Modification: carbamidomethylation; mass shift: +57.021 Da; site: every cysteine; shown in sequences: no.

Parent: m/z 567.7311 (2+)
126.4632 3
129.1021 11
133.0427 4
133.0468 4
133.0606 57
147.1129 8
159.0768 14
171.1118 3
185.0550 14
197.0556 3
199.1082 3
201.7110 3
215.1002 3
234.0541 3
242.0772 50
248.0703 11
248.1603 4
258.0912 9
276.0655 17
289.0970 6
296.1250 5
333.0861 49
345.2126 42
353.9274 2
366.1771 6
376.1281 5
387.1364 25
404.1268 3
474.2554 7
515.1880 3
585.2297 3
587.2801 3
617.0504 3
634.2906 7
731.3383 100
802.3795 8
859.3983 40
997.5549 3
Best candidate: DCGAPCEPTK
How sure: 99%
Mods: only the fixed ones; Chemical formula: C44H71N13O18S2; Precursor error: -0.4 ppm; Matched intensity: 68%; Bonds covered: 8 of 9; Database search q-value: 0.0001; Protein: Frizzled-1 (FZD1, Q9UP38); Precursor neutral mass: 1133.448 Da; Order not fixed by the main ion series: D1-C2
Marked peaks: y1-H2O = 129.10 | immonium C(cam) = 133.04 | y1 = 147.11 | internal PT-CO = 171.11 | internal PT = 199.11 | a2 = 248.07 | y2 = 248.16 | internal PC = 258.09 | b2 = 276.07 | internal CGA = 289.10 | b3 = 333.09 | y3 = 345.21 | y6++ = 366.18 | a4 = 376.13 | internal PCE = 387.14 | b4 = 404.13 | y4 = 474.26 | internal PCEPT = 585.23 | y5 = 634.29 | y6 = 731.34 | y7 = 802.38 | y8 = 859.40

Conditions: The sample originates from Homo sapiens. Fractions in SDS/DTT were cleaned with 8 M urea on filter columns, reduced and alkylated, then trypsin-digested overnight. Nano-LC on in-house C18 columns with a 113 min gradient, positive-mode top-15 DDA HCD on an Orbitrap; label-free. Sample conditions: strain: ARPE-19; material: small extracellular vesicles. Proteins were subjected to digestion with trypsin. Instrument for these spectra: Q Exactive HF.